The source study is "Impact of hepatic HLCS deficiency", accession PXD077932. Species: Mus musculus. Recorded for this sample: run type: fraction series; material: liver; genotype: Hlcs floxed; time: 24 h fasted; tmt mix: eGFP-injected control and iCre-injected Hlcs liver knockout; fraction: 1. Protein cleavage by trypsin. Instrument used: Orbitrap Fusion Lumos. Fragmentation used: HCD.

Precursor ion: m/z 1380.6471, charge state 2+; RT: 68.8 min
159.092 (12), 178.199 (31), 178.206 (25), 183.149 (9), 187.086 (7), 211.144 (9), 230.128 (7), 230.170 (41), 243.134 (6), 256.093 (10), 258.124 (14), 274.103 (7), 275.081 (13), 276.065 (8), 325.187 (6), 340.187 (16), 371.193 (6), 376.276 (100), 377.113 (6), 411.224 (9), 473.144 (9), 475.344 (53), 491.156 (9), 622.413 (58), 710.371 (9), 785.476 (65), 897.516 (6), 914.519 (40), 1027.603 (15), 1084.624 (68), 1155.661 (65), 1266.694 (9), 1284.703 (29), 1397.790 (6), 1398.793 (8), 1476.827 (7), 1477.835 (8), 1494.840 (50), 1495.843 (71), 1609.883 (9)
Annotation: 376.276 [y1]; 1495.843 [y11 13C]; 1084.624 [y7]; 1155.661 [y8]; 785.476 [y4]; 622.413 [y3]; 475.344 [y2]; 1494.840 [y11]; 230.170 [tag ion]; 914.519 [y5]; 1284.703 [y9]; 340.187 [int(PLE)]; 1027.603 [y6]; 258.124 [b2]; 275.081 [int(NC(cam))]; 159.092 [imm(W)]; 256.093 [int(GSE-H2O)]; 1266.694 [y9-H2O]; 211.144 [int(PL)]; 411.224 [int(PLEA)]; 491.156 [int(NC(cam)DT)]; 183.149 [int(PL-CO)]; 1398.793 [y10 13C]; 1477.835 [y11-H2O 13C]; 276.065 [int(C(cam)D)]; 230.128 [a2]; 1476.827 [y11-H2O]; 274.103 [int(GSE)]; 325.187 [int(NPL)]; 1397.790 [y10]; 377.113 [int(C(cam)DT)]; 371.193 [int(LEAG)]; 243.134 [int(LE)]
Possible peptides:
  AWGSEMNC(cam)DTNPLEAGLEYFVK(tmt) - firm
Molecular formula: C119[13C]4H183N28[15N]O39S2; Calculated monoisotopic mass: 2759.2774 Da; Intensity explained: 90%; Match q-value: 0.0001; Taxon: Mus musculus; Observed mass: 2759.280 Da